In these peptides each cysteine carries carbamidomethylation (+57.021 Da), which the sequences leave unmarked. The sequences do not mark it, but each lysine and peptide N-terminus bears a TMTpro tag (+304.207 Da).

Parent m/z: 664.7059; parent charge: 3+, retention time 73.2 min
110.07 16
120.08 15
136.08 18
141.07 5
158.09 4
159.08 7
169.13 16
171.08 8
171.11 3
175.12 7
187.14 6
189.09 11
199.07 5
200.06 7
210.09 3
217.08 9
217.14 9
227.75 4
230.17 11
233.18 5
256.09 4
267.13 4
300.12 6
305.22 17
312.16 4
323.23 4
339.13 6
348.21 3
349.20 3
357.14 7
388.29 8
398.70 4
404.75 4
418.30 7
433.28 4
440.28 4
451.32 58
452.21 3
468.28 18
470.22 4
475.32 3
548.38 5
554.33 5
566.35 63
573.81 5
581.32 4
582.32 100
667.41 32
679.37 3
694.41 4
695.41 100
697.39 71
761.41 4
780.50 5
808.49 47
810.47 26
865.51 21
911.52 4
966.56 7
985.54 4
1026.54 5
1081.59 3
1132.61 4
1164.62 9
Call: YNILGTN[Deamidated]TIMDK
Chance of being right: 0.99
Modified residues: deamidation on N7
Matched intensity: 75%
Bond coverage: 11 of 11
Protein: Heterogeneous nuclear ribonucleoprotein U (HNRNPU, Q00839)
Protein's organism: Homo sapiens
Residues the ladder does not order: none
Annotation:
- b_2, 582.32
- b_3, 695.41
- y_3, 697.39
- y_2, 566.35
- y_1, 451.32
- b_4, 808.49
- a_3, 667.41
- y_4, 810.47
- b_5, 865.51
- immonium Y, 136.08
- b_1, 468.28
- tag ion, 305.22
- int TN[Deamidated]-CO, 189.09
- int TN[Deamidated], 217.08
- b_8-H2O, 1164.62
- b_6, 966.56
- int GT, 159.08
- a_2, 554.33
- int GT-H2O, 141.07
- y_6, 1026.54
- a_4, 780.50
- int TN[Deamidated]-H2O, 199.07
- a_1, 440.28
- y_5, 911.52
- y_3-H2O, 679.37
- int LG, 171.11
- y_3++, 349.20
- b_7, 1081.59

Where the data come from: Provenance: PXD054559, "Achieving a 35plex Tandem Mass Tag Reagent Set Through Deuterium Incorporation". Sample: Homo sapiens. Cleaved with trypsin. Frag. method: HCD.